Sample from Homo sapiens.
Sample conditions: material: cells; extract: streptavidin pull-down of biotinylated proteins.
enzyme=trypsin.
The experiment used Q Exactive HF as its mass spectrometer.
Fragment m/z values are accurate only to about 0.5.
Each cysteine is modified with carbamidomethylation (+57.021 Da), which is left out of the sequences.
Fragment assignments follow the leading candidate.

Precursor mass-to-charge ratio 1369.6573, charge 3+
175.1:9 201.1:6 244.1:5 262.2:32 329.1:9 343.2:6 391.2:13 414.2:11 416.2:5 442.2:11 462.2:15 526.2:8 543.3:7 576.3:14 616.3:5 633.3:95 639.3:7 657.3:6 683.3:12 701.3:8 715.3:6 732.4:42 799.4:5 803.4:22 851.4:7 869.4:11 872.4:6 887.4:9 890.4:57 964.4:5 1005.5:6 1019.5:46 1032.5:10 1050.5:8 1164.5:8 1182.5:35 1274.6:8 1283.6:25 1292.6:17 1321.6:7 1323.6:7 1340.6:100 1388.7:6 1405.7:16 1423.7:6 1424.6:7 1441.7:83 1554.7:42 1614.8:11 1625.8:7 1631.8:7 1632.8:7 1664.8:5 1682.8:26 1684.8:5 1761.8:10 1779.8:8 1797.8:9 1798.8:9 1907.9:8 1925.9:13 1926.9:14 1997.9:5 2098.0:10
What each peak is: no ion series assigned
Possible peptides: unassigned
Observed mass: 4105.950 Da